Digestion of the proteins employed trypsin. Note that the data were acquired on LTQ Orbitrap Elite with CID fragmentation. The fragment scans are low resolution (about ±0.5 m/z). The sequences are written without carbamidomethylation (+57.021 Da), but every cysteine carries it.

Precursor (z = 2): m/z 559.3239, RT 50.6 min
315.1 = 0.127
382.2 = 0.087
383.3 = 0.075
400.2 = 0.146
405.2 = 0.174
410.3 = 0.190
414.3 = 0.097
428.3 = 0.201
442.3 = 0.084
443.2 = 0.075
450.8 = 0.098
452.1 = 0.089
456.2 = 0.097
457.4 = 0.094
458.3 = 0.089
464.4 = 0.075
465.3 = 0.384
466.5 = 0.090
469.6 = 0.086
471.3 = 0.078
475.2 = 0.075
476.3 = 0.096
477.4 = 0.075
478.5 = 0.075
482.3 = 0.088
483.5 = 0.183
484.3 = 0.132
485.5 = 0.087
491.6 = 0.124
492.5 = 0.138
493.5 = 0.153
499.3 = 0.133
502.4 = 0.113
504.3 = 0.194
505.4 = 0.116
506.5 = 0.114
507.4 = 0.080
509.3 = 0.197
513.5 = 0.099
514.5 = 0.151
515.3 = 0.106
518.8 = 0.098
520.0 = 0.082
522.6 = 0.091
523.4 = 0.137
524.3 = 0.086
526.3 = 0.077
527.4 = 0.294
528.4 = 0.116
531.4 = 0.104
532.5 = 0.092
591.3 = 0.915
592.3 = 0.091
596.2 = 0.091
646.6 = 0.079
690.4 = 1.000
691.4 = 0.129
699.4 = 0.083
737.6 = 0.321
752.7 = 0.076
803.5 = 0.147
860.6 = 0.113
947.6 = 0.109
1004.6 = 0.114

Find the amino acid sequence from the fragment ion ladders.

A neutral mass of 1116.633 Da follows from the precursor at m/z 559.3239 with charge 2+.

Reading from the C-terminal end, the y series starts at water plus a proton (19.018):
y ion 405.2: +386.2 = an unresolved gap
y ion 504.3: +99.1 = V
y ion 591.3: +87.0 = S
y ion 690.4: +99.1 = V
y ion 803.5: +113.1 = L/I
y ion 860.6: +57.1 = G
y ion 947.6: +87.0 = S
y ion 1004.6: +57.0 = G
Taking the last y ion from MH+ leaves 113.0 = L/I

Stepping through the b ions from the N-terminus, beginning from a proton (1.007):
b ion 315.1: +314.1 = a gap that may be K/Q + W (this step gives no order)
b ion 428.3: +113.2 = L/I
b ion 527.4: +99.1 = V

Putting the steps together: LGSGLVSV[386.2]. This is not a full sequence. Read L as L or I.

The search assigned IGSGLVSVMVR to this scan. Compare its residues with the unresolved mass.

The gap of 386.2 is MVR, calculated 386.210.
Total: 1116.633 Da calculated, 1116.633 Da from the precursor.

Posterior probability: 99%
Interpreted peaks:
m/z 405.2: y3
m/z 504.3: y4
m/z 591.3: y5
m/z 690.4: y6
m/z 803.5: y7
m/z 860.6: y8
m/z 947.6: y9
m/z 1004.6: y10
m/z 315.1: b4
m/z 428.3: b5
m/z 527.4: b6
m/z 465.3: y9-H2O++
m/z 410.3: b5-H2O
m/z 509.3: b6-H2O
m/z 528.4: b6 isotope
m/z 592.3: y5 isotope
m/z 691.4: y6 isotope